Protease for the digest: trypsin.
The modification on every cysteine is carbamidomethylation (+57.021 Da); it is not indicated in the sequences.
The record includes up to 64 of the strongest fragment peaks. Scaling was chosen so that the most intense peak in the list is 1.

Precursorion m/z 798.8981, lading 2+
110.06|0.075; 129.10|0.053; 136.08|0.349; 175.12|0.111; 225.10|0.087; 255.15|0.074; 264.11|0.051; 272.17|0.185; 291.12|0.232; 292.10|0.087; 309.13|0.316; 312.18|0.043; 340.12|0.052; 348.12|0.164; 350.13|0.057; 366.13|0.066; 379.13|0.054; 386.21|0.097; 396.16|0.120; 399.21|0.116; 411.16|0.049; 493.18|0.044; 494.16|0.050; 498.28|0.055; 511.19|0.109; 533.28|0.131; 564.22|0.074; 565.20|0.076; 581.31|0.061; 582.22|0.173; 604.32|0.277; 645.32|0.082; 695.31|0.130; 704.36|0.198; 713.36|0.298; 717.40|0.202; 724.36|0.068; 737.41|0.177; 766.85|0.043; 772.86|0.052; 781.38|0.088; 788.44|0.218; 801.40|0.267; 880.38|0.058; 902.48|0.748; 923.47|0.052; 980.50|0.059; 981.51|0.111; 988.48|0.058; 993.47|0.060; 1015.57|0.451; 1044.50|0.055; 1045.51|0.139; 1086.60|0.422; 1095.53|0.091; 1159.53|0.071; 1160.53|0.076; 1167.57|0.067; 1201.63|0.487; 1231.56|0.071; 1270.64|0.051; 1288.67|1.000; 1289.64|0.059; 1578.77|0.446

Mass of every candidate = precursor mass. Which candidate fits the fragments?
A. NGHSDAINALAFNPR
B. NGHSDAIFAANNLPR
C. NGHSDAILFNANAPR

Option: A; peptide: NGHSDAINALAFNPR.

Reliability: 99%
Peaks accounted for:
| m/z | ion |
|---|---|
| 175.12 | y1 |
| 225.10 | internal-HS |
| 255.15 | y2-NH3 |
| 272.17 | y2 |
| 291.12 | b3-H2O |
| 292.10 | b3-NH3 |
| 309.13 | b3 |
| 340.12 | internal-HSD |
| 379.13 | b4-NH3 |
| 386.21 | y3 |
| 396.16 | b4 |
| 411.16 | internal-HSDA |
| 493.18 | b5-H2O |
| 494.16 | b5-NH3 |
| 511.19 | b5 |
| 533.28 | y4 |
| 564.22 | b6-H2O |
| 565.20 | b6-NH3 |
| 582.22 | b6 |
| 604.32 | y5 |
| 695.31 | b7 |
| 704.36 | y13-H2O(2+) |
| 713.36 | y13(2+) |
| 717.40 | y6 |
| 788.44 | y7 |
| 880.38 | b9 |
| 902.48 | y8 |
| 993.47 | b10 |
| 1015.57 | y9 |
| 1086.60 | y10 |
| 1201.63 | y11 |
| 1270.64 | y12-H2O |
| 1288.67 | y12 |
Likely interfering peptide: DSYADGWGVM[Oxidation]VSHR, charge 2, m/z 798.35; its peaks: y2 312.18, b3 366.13, y3 399.21, y4 498.28, y5 645.32, y7 801.40, y9 1044.50, y10 1159.53